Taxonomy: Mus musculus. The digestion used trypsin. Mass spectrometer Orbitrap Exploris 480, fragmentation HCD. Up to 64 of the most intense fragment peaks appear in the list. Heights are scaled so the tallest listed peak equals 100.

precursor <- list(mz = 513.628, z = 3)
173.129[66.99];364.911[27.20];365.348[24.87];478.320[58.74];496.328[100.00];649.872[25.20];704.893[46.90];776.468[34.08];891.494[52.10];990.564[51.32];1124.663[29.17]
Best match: IQGLHVDIEFLVR
Probability correct: 0.90
Modified residues: none; Chemical formula: C71H115N19O19; Matched intensity: 36%; Bond coverage: 3 of 12; Organism: Mus musculus; Neutral mass: 1537.862 Da
Fragment ions: 704.893 [y12-17^2+] | 776.468 [y6] | 891.494 [y7] | 990.564 [y8]